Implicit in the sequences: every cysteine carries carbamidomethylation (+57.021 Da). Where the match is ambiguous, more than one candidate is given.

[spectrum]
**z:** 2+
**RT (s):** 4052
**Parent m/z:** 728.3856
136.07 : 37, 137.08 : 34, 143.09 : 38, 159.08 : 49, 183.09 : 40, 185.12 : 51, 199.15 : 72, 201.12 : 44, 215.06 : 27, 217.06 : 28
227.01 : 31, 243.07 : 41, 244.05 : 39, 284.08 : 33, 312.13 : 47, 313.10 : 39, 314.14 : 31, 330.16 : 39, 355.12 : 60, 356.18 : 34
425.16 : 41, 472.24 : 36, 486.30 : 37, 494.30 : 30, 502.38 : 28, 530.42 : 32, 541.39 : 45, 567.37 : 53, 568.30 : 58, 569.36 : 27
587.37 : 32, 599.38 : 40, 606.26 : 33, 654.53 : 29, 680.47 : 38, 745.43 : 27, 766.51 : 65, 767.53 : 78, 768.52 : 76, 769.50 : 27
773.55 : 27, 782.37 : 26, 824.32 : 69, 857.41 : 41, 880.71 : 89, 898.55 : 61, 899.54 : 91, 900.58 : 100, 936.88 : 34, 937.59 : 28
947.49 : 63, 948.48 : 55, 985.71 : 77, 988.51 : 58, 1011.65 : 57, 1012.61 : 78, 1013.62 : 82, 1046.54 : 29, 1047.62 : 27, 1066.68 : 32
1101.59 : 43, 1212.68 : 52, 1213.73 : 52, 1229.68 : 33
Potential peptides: {"LIQLMEEIMAEK[Label:13C(6)15N(2)]": "secure"}
Modified residues: a heavy SILAC label on K12; Chemical formula: C57[13C]6H110N12[15N]2O20S2; Monoisotopic mass: 1454.7604 Da; Explained intensity: 15%; Cleavages seen: 4 of 11; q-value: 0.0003; Source protein: Probable ATP-dependent RNA helicase DDX17 (DDX17, Q92841); Residues: 406-417; Organism: Homo sapiens; Measured neutral mass: 1454.757 Da; Residues whose order the peaks leave open: Q3-L4, M5-I8, M9-A10, E11-K12
Labelled peaks: 199.15 a2 | 355.12 y3 or b3 | 988.51 y8 | 1101.59 y9 or b9 | 857.41 y7 or b7 | 599.38 b5 or y5 | 486.30 y4 | 1229.68 y10 | 284.08 y2 | 227.01 b2

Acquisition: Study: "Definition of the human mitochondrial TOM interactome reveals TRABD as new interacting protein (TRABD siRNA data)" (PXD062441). Organism of origin: Homo sapiens. Sample conditions: strain: HEK293 Flp-In T-REx; material: whole cell lysate; medium: SILAC DMEM high glucose with 10% dialyzed FBS; time: 72 h after siRNA transfection; silac mix: TRABD siRNA versus non-targeting siRNA. Protease: trypsin. Fragmentation was carried out by HCD, with Orbitrap Ascend as the instrument. Fragment tolerance: 0.5 m/z.